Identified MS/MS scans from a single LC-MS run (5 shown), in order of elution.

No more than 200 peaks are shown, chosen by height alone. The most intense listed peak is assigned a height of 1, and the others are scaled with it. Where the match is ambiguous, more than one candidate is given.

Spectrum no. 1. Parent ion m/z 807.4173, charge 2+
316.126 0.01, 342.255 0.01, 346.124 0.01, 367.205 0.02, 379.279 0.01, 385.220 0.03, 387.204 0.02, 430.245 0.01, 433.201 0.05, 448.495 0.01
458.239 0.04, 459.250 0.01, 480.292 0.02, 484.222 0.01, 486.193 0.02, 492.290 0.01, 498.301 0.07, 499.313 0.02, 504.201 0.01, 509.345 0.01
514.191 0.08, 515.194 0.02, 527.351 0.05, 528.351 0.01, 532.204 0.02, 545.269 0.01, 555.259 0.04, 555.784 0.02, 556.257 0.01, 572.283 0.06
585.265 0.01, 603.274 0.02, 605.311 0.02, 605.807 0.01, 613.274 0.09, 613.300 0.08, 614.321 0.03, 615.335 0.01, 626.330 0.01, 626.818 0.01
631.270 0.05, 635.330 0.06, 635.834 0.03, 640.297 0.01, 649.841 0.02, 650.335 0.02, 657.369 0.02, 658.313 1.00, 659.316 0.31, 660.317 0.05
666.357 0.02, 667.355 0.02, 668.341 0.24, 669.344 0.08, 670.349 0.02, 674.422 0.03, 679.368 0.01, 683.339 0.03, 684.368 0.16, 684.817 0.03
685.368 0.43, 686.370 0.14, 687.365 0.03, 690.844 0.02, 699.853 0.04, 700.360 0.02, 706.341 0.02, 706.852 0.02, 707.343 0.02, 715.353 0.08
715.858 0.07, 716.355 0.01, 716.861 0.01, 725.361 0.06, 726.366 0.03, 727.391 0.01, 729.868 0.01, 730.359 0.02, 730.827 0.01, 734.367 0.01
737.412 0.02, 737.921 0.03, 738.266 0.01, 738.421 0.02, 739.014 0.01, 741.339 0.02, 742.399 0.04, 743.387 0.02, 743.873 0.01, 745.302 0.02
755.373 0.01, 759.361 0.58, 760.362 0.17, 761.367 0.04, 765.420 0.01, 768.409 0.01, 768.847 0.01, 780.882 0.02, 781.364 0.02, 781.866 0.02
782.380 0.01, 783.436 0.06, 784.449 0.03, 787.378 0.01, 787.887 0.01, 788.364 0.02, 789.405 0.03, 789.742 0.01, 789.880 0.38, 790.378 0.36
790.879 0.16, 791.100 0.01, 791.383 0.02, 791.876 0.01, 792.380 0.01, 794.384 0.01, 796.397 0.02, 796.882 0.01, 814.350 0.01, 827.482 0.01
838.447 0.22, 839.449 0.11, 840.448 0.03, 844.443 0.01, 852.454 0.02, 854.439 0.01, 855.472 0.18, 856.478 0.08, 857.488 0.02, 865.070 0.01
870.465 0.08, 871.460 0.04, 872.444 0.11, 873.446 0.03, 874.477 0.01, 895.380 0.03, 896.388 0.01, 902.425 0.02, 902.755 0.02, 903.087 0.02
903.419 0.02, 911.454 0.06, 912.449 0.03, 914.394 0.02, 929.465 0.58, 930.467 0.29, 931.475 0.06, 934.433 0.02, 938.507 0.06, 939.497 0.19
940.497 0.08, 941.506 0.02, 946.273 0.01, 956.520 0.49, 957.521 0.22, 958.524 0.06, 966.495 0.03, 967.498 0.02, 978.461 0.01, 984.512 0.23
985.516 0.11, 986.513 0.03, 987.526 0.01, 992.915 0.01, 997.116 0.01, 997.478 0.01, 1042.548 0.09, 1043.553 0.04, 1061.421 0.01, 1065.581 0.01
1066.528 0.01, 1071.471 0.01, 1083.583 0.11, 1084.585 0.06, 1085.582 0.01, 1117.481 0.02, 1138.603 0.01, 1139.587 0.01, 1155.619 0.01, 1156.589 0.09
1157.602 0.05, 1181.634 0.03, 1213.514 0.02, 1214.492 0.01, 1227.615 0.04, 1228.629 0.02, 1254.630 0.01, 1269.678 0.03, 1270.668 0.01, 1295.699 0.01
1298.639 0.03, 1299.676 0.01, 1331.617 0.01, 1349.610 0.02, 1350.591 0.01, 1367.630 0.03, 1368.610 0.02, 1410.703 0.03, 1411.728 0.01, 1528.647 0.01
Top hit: AIMAANIGLTPQNDGK
Confidence: 0.99
Other possibilities: none close
Modified residues: none
Bonds covered: 11 of 15
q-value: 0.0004
Explained peaks: 387.20: b4+, 430.25: a5+, 433.20: y4+, 458.24: b5+, 555.26: b6-NH3+, 572.28: b6+, 605.31: y12-H2O++, 614.32: y12++, 640.30: y6-H2O+, 649.84: y13++, 657.37: a7+, 658.31: y6+, 659.32: y6+ isotope, 660.32: y6+ 2nd isotope, 667.36: b7-H2O+, 668.34: b7-NH3+, 669.34: b7-NH3+ isotope, 670.35: b7-NH3+ 2nd isotope, 685.37: b7+, 686.37: b7+ isotope, 706.34: y14-H2O++, 706.85: y14-NH3++, 715.35: y14++, 715.86: y14++ isotope, 716.36: y14++ 2nd isotope, 716.86: y14++ 3rd isotope, 725.36: b8-NH3+, 726.37: b8-NH3+ isotope, 742.40: b8+, 759.36: y7+, 760.36: y7+ isotope, 761.37: y7+ 2nd isotope, 827.48: a9+, 838.45: b9-NH3+, 839.45: b9-NH3+ isotope, 840.45: b9-NH3+ 2nd isotope, 854.44: y8-H2O+, 855.47: b9+, 856.48: b9+ isotope, 857.49: b9+ 2nd isotope, 872.44: y8+, 873.45: y8+ isotope, 911.45: y9-H2O+, 929.47: y9+, 930.47: y9+ isotope, 931.48: y9+ 2nd isotope, 938.51: b10-H2O+, 939.50: b10-NH3+, 940.50: b10-NH3+ isotope, 941.51: b10-NH3+ 2nd isotope, 956.52: b10+, 957.52: b10+ isotope, 958.52: b10+ 2nd isotope, 1042.55: y10+, 1043.55: y10+ isotope, 1156.59: y11+, 1157.60: y11+ isotope, 1181.63: b12+, 1227.62: y12+, 1228.63: y12+ isotope, 1410.70: b14+

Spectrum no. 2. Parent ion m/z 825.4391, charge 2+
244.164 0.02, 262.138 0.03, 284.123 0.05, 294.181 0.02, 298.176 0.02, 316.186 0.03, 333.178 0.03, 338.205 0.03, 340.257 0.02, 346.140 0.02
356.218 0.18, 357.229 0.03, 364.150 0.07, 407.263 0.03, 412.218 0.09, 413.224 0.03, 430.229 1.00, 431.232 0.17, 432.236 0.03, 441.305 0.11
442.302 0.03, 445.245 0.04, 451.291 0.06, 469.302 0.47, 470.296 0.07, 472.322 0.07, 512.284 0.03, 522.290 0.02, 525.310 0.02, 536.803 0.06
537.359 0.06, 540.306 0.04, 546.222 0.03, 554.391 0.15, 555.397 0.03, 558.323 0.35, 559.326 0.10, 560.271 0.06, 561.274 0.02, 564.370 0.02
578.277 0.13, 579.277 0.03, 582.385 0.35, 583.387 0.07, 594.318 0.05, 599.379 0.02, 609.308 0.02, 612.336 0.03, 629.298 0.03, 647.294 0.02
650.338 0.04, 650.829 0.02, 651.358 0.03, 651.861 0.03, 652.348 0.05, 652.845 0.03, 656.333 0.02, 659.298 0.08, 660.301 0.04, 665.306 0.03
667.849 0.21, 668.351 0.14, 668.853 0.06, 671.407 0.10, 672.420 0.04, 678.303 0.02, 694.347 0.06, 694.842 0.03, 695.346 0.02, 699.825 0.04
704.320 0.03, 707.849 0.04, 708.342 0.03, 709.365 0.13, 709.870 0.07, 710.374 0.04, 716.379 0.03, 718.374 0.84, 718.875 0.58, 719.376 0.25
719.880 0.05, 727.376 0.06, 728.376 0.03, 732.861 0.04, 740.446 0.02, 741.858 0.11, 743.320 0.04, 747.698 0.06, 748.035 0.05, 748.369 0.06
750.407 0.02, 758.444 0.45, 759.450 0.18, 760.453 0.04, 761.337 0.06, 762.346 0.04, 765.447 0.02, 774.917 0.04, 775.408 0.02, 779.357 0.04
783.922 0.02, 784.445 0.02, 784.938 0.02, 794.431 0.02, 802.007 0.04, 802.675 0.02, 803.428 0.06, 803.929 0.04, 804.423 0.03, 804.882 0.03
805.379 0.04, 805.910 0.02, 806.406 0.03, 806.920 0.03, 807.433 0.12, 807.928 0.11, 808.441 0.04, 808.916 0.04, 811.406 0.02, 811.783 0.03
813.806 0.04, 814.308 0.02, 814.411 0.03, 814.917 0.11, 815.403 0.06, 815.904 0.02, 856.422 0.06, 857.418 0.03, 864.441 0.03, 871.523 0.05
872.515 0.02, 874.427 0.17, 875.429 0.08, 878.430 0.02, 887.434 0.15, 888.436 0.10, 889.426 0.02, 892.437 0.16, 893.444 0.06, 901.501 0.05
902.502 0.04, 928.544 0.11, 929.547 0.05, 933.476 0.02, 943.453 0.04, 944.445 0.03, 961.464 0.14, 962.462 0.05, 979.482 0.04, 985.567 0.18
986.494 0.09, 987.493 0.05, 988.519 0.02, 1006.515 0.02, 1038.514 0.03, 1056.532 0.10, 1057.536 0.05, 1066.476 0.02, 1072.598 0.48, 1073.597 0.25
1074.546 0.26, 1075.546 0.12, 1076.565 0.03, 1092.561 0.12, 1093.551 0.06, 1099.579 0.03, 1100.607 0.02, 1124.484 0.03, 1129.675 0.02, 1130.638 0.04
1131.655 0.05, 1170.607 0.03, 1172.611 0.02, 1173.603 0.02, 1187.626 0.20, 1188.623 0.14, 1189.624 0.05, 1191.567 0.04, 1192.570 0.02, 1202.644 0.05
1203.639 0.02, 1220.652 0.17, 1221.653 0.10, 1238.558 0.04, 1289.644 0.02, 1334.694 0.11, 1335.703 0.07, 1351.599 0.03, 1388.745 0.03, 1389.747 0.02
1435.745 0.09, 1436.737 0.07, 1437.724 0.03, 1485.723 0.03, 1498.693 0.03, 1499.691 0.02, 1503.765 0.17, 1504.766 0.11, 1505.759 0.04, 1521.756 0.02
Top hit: TLTFDSGGISLKPADK
Confidence: 0.99
Other possibilities: none close
Modified residues: none
Bonds covered: 15 of 15
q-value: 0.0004
Explained peaks: 262.14: y2+, 284.12: int(PAD), 298.18: b3-H2O+, 316.19: b3+, 333.18: y3+, 346.14: int(TFD-H2O), 364.15: int(TFD), 412.22: y4-H2O+, 413.22: y4-H2O+ isotope, 430.23: y4+, 431.23: y4+ isotope, 432.24: y4+ 2nd isotope, 442.30: int(ISLK), 445.25: b4-H2O+, 536.80: y11++, 558.32: y5+, 559.33: y5+ isotope, 560.27: b5-H2O+, 561.27: b5-H2O+ isotope, 578.28: b5+, 579.28: b5+ isotope, 594.32: y12++, 667.85: y13++, 668.35: y13++ isotope, 668.85: y13++ 2nd isotope, 671.41: y6+, 704.32: b7-H2O+, 709.37: y14-H2O++, 709.87: y14-H2O++ isotope, 710.37: y14-H2O++ 2nd isotope, 718.37: y14++, 718.88: y14++ isotope, 719.38: y14++ 2nd isotope, 719.88: y14++ 3rd isotope, 758.44: y7+, 759.45: y7+ isotope, 760.45: y7+ 2nd isotope, 774.92: y15++, 779.36: b8+, 864.44: a9+, 871.52: y8+, 874.43: b9-H2O+, 875.43: b9-H2O+ isotope, 892.44: b9+, 893.44: b9+ isotope, 928.54: y9+, 929.55: y9+ isotope, 961.46: b10-H2O+, 962.46: b10-H2O+ isotope, 985.57: y10+, 1072.60: y11+, 1073.60: y11+ isotope, 1074.55: b11-H2O+, 1075.55: b11-H2O+ isotope, 1092.56: b11+, 1170.61: y12-NH3+, 1187.63: y12+, 1188.62: y12+ isotope, 1189.62: y12+ 2nd isotope, 1202.64: b12-H2O+, 1203.64: b12-H2O+ isotope, 1220.65: b12+, 1221.65: b12+ isotope, 1334.69: y13+, 1335.70: y13+ isotope, 1388.75: b14+, 1389.75: b14+ isotope, 1435.75: y14+, 1436.74: y14+ isotope, 1503.77: b15+, 1504.77: b15+ isotope, 1505.76: b15+ 2nd isotope

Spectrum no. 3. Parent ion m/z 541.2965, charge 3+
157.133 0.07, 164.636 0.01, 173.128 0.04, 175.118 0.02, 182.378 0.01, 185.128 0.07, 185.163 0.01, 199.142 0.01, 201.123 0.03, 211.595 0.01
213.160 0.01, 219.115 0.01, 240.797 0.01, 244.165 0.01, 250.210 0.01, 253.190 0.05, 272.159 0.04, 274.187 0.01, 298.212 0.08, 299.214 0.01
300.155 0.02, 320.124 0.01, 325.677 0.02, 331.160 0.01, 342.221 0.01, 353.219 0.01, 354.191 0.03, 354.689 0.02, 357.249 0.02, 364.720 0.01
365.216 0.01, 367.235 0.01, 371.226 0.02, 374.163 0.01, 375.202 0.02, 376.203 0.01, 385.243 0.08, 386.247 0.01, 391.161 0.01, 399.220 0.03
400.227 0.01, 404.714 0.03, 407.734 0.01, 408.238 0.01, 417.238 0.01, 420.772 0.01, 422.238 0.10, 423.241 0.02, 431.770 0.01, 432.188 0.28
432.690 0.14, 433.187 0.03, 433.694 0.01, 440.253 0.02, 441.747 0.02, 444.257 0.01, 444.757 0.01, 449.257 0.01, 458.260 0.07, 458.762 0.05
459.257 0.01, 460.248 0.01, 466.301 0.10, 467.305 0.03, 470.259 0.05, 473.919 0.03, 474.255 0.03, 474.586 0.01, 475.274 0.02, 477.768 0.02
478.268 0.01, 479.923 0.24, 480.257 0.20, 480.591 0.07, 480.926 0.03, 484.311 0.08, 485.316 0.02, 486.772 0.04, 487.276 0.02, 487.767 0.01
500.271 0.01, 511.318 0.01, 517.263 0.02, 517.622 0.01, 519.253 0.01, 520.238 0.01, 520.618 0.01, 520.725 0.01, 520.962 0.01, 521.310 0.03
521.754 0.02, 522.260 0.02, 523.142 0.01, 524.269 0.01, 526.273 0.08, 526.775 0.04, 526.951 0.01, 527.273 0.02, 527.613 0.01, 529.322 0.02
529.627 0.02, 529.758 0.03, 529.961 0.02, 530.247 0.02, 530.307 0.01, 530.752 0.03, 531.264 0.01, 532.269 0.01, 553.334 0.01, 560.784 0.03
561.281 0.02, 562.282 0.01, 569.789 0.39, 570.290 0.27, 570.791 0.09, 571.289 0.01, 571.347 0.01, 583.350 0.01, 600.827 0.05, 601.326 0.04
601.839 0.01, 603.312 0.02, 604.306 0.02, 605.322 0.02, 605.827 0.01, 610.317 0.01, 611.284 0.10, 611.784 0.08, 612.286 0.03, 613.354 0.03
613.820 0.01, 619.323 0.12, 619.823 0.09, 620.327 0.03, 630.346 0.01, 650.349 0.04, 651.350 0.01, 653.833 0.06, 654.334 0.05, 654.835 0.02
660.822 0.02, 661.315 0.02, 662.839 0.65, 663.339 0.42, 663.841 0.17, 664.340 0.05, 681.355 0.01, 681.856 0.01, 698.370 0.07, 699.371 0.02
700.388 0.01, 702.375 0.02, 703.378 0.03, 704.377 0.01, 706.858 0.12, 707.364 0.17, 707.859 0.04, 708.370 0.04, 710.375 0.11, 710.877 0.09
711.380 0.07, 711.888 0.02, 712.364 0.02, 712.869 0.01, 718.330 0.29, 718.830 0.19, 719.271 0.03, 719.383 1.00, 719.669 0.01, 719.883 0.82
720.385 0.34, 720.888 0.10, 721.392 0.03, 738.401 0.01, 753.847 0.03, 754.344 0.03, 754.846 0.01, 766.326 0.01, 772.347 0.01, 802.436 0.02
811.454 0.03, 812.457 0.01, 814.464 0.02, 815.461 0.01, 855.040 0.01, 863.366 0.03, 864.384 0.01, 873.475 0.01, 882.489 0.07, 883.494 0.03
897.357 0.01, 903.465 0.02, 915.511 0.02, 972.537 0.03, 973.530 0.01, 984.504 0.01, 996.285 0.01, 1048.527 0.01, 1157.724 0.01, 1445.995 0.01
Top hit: ALISVSDKTGIDGFAK
Confidence: 0.99
Other possibilities: none close
Modified residues: none
Bonds covered: 11 of 15
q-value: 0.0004
Explained peaks: 157.13: a2+, 185.13: b2+, 201.12: y2-NH3+, 272.16: int(TGI), 298.21: b3+, 299.21: b3+ isotope, 320.12: int(DGF), 325.68: y6++, 331.16: int(SDK), 354.19: y7++, 354.69: y7++ isotope, 357.25: a4+, 365.22: y3+, 367.24: b4-H2O+, 385.24: b4+, 386.25: b4+ isotope, 391.16: int(DGFA), 399.22: b8-NH3++, 404.71: y8++, 407.73: b8++, 408.24: b8++ isotope, 422.24: y4+, 423.24: y4+ isotope, 449.26: b9-H2O++, 458.26: b9++, 458.76: b9++ isotope, 460.25: y9-NH3++, 466.30: b5-H2O+, 467.31: b5-H2O+ isotope, 477.77: b10-H2O++, 478.27: b10-H2O++ isotope, 479.92: y14+++, 480.26: y14+++ isotope, 480.59: y14+++ 2nd isotope, 480.93: y14+++ 3rd isotope, 484.31: b5+, 485.32: b5+ isotope, 486.77: b10++, 487.28: b10++ isotope, 517.26: y10-H2O++, 517.62: y15+++, 519.25: y5-H2O+, 520.24: y5-NH3+, 526.27: y10++, 526.78: y10++ isotope, 527.27: y10++ 2nd isotope, 553.33: b6-H2O+, 560.78: y11-H2O++, 561.28: y11-H2O++ isotope, 569.79: y11++, 570.29: y11++ isotope, 570.79: y11++ 2nd isotope, 571.29: y11++ 3rd isotope, 571.35: b6+, 600.83: b12++, 601.33: b12++ isotope, 610.32: y12-H2O++, 619.32: y12++, 619.82: y12++ isotope, 620.33: y12++ 2nd isotope, 650.35: y6+, 651.35: y6+ isotope, 653.83: y13-H2O++, 654.33: y13-H2O++ isotope, 654.84: y13-H2O++ 2nd isotope, 662.84: y13++, 663.34: y13++ isotope, 663.84: y13++ 2nd isotope, 664.34: y13++ 3rd isotope, 707.36: y7+, 708.37: y7+ isotope, 710.38: y14-H2O++, 710.88: y14-H2O++ isotope, 711.38: y14-H2O++ 2nd isotope, 719.38: y14++, 719.88: y14++ isotope, 720.39: y14++ 2nd isotope, 720.89: y14++ 3rd isotope, 814.46: b8+, 815.46: b8+ isotope, 915.51: b9+, 972.54: b10+

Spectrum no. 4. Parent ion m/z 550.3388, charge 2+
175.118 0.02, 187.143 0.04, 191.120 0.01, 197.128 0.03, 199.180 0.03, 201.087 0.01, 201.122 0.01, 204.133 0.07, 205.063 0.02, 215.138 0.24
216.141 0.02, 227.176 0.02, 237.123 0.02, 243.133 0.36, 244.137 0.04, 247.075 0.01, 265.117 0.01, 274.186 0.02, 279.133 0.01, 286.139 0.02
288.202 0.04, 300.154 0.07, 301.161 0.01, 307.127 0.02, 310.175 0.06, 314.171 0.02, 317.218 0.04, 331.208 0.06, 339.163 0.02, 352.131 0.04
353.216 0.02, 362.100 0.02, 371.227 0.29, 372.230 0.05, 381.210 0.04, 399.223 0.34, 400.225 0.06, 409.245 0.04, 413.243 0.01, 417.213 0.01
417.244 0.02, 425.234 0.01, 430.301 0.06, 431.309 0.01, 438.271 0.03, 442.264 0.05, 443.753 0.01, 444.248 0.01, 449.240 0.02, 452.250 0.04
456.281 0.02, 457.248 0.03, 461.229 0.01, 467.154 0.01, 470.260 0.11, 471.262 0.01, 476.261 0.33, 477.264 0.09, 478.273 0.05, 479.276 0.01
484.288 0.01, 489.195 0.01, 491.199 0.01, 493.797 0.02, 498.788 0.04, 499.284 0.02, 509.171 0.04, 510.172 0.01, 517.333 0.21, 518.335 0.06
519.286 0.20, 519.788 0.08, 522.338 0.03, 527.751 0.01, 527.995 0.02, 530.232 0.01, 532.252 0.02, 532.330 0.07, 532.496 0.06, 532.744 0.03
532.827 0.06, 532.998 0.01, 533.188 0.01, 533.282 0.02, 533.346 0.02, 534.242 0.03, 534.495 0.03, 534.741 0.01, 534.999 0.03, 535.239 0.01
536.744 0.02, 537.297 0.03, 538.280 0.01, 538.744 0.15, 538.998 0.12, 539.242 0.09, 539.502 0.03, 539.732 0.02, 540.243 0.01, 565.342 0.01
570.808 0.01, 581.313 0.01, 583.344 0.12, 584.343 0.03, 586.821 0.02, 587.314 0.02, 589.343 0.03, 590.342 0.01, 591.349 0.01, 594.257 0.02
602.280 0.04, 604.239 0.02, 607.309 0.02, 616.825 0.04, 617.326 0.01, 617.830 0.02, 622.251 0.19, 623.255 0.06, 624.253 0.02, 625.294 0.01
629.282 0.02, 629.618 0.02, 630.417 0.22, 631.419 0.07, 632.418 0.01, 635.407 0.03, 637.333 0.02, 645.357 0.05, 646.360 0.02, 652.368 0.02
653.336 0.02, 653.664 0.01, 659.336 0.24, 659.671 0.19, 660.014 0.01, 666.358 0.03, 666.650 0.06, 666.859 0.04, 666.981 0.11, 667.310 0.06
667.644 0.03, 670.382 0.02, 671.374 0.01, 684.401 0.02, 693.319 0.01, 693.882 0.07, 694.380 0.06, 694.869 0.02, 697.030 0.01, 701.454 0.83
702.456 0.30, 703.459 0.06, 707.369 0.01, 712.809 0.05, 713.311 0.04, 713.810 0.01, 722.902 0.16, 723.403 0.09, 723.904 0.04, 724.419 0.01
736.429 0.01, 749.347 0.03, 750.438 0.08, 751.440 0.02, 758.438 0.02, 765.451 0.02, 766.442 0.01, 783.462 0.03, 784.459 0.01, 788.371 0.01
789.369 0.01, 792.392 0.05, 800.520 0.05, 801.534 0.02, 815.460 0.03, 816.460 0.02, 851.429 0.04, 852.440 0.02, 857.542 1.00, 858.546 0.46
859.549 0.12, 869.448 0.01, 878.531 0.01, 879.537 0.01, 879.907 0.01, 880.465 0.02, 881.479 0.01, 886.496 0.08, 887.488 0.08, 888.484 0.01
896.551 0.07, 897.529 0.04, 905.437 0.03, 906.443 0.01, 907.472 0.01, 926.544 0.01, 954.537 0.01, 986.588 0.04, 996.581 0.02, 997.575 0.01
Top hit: LEGVALSLLGK
Confidence: 0.99
Other possibilities: none close
Modified residues: none
Bonds covered: 9 of 10
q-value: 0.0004
Explained peaks: 199.18: int(LL-CO), 201.12: int(LS), 204.13: y2+, 215.14: a2+, 216.14: a2+ isotope, 227.18: int(LL), 243.13: b2+, 244.14: b2+ isotope, 286.14: int(EGV), 300.15: b3+, 301.16: b3+ isotope, 317.22: y3+, 371.23: a4+, 372.23: a4+ isotope, 381.21: b4-H2O+, 399.22: b4+, 400.23: b4+ isotope, 430.30: y4+, 431.31: y4+ isotope, 442.26: a5+, 452.25: b5-H2O+, 470.26: b5+, 471.26: b5+ isotope, 493.80: y10++, 517.33: y5+, 518.34: y5+ isotope, 583.34: b6+, 584.34: b6+ isotope, 630.42: y6+, 631.42: y6+ isotope, 632.42: y6+ 2nd isotope, 652.37: b7-H2O+, 670.38: b7+, 701.45: y7+, 702.46: y7+ isotope, 703.46: y7+ 2nd isotope, 765.45: b8-H2O+, 783.46: b8+, 784.46: b8+ isotope, 800.52: y8+, 857.54: y9+, 858.55: y9+ isotope, 859.55: y9+ 2nd isotope, 878.53: b9-H2O+, 879.54: b9-H2O+ isotope, 896.55: b9+, 986.59: y10+

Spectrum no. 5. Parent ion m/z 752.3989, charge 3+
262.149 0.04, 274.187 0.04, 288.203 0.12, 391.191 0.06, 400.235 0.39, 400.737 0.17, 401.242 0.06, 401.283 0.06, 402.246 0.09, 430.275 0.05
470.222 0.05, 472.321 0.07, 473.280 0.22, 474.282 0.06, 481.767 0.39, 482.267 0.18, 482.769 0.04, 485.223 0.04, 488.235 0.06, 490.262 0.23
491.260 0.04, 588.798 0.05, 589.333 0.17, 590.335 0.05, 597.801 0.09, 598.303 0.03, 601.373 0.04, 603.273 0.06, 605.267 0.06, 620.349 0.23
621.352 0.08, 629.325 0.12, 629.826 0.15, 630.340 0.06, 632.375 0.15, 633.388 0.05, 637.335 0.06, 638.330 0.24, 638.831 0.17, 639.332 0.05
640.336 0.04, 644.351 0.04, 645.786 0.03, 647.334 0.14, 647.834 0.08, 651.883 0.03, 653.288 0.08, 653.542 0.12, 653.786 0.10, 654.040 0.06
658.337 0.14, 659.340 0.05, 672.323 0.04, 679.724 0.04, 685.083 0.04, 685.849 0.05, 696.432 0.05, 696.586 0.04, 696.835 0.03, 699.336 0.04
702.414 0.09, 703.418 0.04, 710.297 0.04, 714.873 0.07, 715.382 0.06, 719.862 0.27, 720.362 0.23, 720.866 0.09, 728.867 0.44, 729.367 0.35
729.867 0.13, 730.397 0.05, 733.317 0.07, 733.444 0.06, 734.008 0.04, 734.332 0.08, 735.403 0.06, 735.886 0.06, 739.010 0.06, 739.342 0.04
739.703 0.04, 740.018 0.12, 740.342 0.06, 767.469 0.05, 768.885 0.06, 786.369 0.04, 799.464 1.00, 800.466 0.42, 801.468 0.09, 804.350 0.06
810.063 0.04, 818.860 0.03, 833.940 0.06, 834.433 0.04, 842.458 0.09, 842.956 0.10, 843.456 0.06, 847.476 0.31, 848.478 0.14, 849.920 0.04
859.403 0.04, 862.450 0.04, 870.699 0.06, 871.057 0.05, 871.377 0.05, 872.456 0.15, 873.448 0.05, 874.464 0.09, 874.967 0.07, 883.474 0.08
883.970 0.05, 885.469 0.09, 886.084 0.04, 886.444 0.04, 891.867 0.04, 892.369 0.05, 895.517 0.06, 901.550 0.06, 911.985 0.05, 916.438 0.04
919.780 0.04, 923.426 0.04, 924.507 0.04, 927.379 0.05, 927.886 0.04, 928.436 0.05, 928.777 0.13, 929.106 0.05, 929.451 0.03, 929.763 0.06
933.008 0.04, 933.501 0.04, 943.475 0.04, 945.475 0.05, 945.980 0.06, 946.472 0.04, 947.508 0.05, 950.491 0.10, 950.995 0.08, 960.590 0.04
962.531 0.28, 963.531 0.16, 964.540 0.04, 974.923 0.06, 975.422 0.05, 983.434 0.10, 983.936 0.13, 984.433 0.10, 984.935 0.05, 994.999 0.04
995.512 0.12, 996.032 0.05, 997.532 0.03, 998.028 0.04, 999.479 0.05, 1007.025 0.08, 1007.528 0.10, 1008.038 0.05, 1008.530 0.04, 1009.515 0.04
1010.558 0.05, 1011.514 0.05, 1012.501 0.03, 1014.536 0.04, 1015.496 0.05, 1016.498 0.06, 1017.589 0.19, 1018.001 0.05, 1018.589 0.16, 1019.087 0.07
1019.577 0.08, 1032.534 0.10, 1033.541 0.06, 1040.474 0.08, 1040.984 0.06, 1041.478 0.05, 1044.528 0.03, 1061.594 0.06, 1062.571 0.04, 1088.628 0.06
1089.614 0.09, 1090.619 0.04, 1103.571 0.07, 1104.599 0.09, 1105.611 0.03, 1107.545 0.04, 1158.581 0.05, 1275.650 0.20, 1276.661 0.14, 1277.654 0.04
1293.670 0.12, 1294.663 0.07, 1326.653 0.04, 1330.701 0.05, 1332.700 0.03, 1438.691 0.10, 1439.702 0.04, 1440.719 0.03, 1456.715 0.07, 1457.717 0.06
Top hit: ELLSEGLDHLSVYPLVVESR
Confidence: 0.99
Other possibilities: none close
Modified residues: none
Bonds covered: 12 of 19
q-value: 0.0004
Explained peaks: 262.15: y2+, 391.19: y3+, 400.24: y7++, 400.74: y7++ isotope, 401.24: y7++ 2nd isotope, 481.77: y8++, 482.27: y8++ isotope, 482.77: y8++ 2nd isotope, 490.26: y4+, 588.80: b11-H2O++, 589.33: y5+, 590.34: y5+ isotope, 597.80: b11++, 598.30: b11++ isotope, 638.33: b12-H2O++, 638.83: b12-H2O++ isotope, 639.33: b12-H2O++ 2nd isotope, 647.33: b12++, 647.83: b12++ isotope, 702.41: y6+, 703.42: y6+ isotope, 719.86: b13-H2O++, 720.36: b13-H2O++ isotope, 720.87: b13-H2O++ 2nd isotope, 728.87: b13++, 729.37: b13++ isotope, 729.87: b13++ 2nd isotope, 799.46: y7+, 800.47: y7+ isotope, 801.47: y7+ 2nd isotope, 833.94: b15++, 842.46: y15++, 842.96: y15++ isotope, 843.46: y15++ 2nd isotope, 874.46: b16-H2O++, 874.97: b16-H2O++ isotope, 883.47: b16++, 883.97: b16++ isotope, 933.01: b17++, 950.49: y17++, 951.00: y17++ isotope, 962.53: y8+, 963.53: y8+ isotope, 964.54: y8+ 2nd isotope, 997.53: b18++, 998.03: b18++ isotope, 1007.03: y18++, 1007.53: y18++ isotope, 1008.04: y18++ 2nd isotope, 1061.59: y9+, 1107.55: b10+, 1275.65: b12-H2O+, 1276.66: b12-H2O+ isotope, 1277.65: b12-H2O+ 2nd isotope, 1293.67: b12+, 1294.66: b12+ isotope, 1438.69: b13-H2O+, 1439.70: b13-H2O+ isotope, 1456.72: b13+, 1457.72: b13+ isotope

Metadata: Digested with trypsin. MS2 spectra: CID, acquired on LTQ Orbitrap Velos.